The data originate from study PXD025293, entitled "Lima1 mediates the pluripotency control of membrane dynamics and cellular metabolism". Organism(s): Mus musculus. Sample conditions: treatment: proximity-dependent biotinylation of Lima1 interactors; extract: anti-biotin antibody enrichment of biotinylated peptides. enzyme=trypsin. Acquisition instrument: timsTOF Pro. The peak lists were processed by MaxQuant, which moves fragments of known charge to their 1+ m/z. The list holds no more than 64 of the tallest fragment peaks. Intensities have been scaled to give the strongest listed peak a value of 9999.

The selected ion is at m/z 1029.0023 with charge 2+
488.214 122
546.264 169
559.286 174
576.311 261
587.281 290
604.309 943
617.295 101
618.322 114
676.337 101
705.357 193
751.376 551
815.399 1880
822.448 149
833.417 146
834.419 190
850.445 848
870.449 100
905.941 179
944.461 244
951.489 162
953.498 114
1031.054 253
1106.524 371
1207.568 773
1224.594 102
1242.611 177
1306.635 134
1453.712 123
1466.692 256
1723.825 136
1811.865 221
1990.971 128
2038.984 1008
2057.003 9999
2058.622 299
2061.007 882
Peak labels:
y_4 546.264
y_5 617.295
y_7 815.399
y_9 1106.524
y_10 1207.568
y_11 1306.635
y_12 1453.712
y_15 1723.825
y_16²⁺ 905.941
b_6 604.309
b_7 751.376
b_8 850.445
b_9 951.489
b_11 1242.611
b_5-NH3 488.214
b_6-NH3 587.281
b_8-NH3 833.417
b_11-H2O 1224.594
a_6 576.311
a_8 822.448
prec 2057.003
ID: FVSGNVFVTYQPTADQQR, confident, 99%
Chemical formula: C92H137N25O29 | Calculated mass: 2056.0014 Da | Precursor mass error: -5.5 ppm | Protein: Isoform 2 of RNA-binding protein with multiple splicing (Rbpms, Q9WVB0-2) | Position in protein: 199-216 | Organism: Mus musculus